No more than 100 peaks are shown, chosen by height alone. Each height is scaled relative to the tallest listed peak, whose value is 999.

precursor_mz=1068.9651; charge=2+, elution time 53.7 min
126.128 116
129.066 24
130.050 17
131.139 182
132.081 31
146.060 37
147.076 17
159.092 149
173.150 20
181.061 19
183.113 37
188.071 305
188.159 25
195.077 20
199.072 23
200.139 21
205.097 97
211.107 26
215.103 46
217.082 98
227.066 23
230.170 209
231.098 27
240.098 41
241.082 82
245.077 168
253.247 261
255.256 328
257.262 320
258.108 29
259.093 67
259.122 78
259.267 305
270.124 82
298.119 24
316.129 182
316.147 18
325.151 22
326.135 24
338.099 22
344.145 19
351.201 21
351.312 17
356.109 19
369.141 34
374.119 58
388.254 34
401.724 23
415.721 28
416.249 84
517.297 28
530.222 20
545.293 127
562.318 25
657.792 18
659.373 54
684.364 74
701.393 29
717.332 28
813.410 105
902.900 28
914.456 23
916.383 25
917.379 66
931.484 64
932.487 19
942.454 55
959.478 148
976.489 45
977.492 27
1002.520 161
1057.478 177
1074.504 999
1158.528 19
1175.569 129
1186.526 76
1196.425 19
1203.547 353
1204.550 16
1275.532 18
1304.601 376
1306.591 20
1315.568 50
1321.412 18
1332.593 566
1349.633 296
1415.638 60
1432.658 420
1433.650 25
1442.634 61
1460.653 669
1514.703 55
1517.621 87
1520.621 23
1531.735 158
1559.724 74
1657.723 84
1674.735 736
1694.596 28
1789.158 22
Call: [TMT6plex]-WEREEDEEQVDEEW [0.99]
Mods: a TMT 6/10/11-plex tag on the N-terminus
Formula: C89[13C]4H130N21[15N]O36
Theoretical neutral mass: 2135.9123 Da
Error: +1.6 ppm
Explained intensity: 66%
Backbone bonds with an ion: 11 of 13
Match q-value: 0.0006
Measured neutral mass: 2135.916 Da
Fragment matches: 126.128 (reporter ion) | 131.139 (reporter ion) | 159.092 (Imm-W) | 205.097 (y(1)) | 215.103 (internal-VD) | 217.082 (internal-ED-28) | 227.066 (internal-ED-18) | 230.170 (tag ion) | 231.098 (internal-EE-28) | 240.098 (internal-EQ-18) | 241.082 (internal-EE-18) | 245.077 (internal-ED) | 258.108 (internal-EQ) | 259.093 (internal-EE) | 316.129 (y(2)-18) | 326.135 (internal-VDE-18) | 344.145 (internal-VDE) | 356.109 (internal-EED-18) | 374.119 (internal-EED) | 388.254 (a(1)) | 416.249 (b(1)) | 517.297 (a(2)) | 530.222 (internal-REED) | 545.293 (b(2)) | 657.792 (b(8)-18^2) | 684.364 (b(3)-17) | 701.393 (b(3)) | 813.410 (b(4)-17) | 931.484 (a(5)) | 932.487 (a(5) 13C) | 942.454 (b(5)-17) | 959.478 (b(5)) | 1057.478 (b(6)-17) | 1074.504 (b(6)) | 1186.526 (b(7)-17) | 1203.547 (b(7)) | 1204.550 (b(7) 13C) | 1304.601 (a(8)) | 1315.568 (b(8)-17) | 1332.593 (b(8)) | 1432.658 (a(9)) | 1433.650 (a(9) 13C) | 1442.634 (b(9)-18) | 1460.653 (b(9)) | 1559.724 (b(10)) | 1657.723 (b(11)-17) | 1674.735 (b(11))

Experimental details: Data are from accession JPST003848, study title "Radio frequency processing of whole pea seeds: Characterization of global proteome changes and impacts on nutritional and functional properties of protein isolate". This sample is of Lathyrus oleraceus subsp. oleraceus origin. Sample details: material: seed protein isolate. Proteins were subjected to digestion with trypsin. Mass spectrometer used: Q Exactive.